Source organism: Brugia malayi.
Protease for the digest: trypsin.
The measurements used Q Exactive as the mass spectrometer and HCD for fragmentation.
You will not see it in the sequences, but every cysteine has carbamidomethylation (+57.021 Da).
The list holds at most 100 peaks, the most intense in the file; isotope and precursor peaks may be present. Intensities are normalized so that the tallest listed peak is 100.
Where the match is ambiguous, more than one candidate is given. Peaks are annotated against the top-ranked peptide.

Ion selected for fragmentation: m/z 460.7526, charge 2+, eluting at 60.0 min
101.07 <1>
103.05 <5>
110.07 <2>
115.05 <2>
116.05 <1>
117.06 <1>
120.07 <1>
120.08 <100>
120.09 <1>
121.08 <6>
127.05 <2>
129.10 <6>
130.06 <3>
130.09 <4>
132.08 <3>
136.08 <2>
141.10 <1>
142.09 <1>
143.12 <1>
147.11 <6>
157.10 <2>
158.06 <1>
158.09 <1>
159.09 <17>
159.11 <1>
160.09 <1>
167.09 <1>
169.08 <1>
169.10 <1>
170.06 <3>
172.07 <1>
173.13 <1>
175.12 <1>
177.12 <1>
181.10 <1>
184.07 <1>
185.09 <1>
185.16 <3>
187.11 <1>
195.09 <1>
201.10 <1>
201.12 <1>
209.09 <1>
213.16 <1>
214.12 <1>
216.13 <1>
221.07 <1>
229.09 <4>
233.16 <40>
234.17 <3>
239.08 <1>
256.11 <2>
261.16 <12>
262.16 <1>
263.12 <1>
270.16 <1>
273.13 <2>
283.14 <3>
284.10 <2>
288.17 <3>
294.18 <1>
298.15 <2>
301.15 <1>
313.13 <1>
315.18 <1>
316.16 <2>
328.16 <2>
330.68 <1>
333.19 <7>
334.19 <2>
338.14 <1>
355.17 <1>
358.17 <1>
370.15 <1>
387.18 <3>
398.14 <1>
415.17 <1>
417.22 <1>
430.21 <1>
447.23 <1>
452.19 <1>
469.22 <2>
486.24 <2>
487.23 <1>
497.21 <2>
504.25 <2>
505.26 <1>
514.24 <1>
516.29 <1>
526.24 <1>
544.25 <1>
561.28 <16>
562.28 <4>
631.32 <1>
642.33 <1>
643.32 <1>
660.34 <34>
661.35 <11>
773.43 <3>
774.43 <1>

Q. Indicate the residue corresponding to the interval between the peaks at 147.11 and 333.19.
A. A difference of 186.08 is observed; it matches tryptophan (W), residue mass 186.08.

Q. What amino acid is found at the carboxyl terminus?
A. K (lysine).

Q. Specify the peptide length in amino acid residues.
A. 8 residues long.

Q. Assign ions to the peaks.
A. 147.11 -> y1 +K | 333.19 -> y2 +W | 447.23 -> y3 +N | 504.25 -> y4 +G | 561.28 -> y5 +G | 660.34 -> y6 +V | 330.68 -> y6(2+) | 773.43 -> y7 +L | 261.16 -> b2 +FL | 129.10 -> y1-H2O | 130.09 -> y1-NH3 | 315.18 -> y2-H2O | 316.16 -> y2-NH3 | 430.21 -> y3-NH3 | 486.24 -> y4-H2O | 487.23 -> y4-NH3 | 544.25 -> y5-NH3 | 643.32 -> y6-NH3 | 233.16 -> a2 | 115.05 -> int(GG) | 157.10 -> int(VG) | 172.07 -> int(GN) | 185.16 -> int(LV-CO) | 213.16 -> int(LV) | 214.12 -> int(VGG) | 229.09 -> int(GGN) | 328.16 -> int(VGGN) | 415.17 -> int(GGNW) | 120.08 -> imm(F) | 159.09 -> imm(W) | 121.08 -> imm(F) iso1 | 160.09 -> imm(W) iso1 | 234.17 -> a2 iso1 | 262.16 -> b2 iso1 | 334.19 -> y2 iso1 | 505.26 -> y4 iso1 | 562.28 -> y5 iso1 | 661.35 -> y6 iso1 | 774.43 -> y7 iso1

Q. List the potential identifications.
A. FLVGGNWK, high

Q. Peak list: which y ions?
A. y1, y2, y3, y4, y5, y6 and y7.